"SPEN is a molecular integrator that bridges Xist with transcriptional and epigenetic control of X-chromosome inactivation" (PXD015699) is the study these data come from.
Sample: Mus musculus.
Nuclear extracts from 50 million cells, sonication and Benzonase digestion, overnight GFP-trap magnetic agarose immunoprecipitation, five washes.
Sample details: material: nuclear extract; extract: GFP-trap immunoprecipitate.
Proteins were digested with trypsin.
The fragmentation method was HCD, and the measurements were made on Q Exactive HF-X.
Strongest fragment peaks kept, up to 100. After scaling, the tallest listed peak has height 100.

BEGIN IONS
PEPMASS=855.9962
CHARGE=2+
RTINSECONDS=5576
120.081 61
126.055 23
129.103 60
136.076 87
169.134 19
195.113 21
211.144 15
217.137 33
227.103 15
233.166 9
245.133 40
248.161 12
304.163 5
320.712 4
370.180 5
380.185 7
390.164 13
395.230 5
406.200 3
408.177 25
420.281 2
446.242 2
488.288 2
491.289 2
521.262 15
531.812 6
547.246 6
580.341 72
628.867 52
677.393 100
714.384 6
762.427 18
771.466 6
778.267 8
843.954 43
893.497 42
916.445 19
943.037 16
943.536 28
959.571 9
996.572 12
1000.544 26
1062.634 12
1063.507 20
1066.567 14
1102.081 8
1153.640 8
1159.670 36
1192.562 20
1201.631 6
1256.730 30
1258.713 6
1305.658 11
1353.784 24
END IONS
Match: LMLPPPPLTISGVFTK
P(correct): 90%
Alternatives: none
Modifications: none; Chemical formula: C82H135N17O20S; Calculated monoisotopic mass: 1709.9790 Da; Precursor error: -0.7 ppm; Bond coverage: 7 of 15; Protein: DNA ligase 1 (Lig1, P37913); Residues: 390-405; Species: Mus musculus; Observed mass: 1709.978 Da; Residues the ladder does not order: L1-M2, P7-V13, T15-K16
Interpreted peaks: immonium F = 120.08 | y1-H2O = 129.10 | int PP = 195.11 | int LP = 211.14 | a2 = 217.14 | b2 = 245.13 | y2 = 248.16 | y3 = 395.23 | y10²⁺ = 531.81 | y11²⁺ = 580.34 | y12²⁺ = 628.87 | y13²⁺ = 677.39 | y10 = 1062.63 | y11 = 1159.67 | y12 = 1256.73 | y13 = 1353.78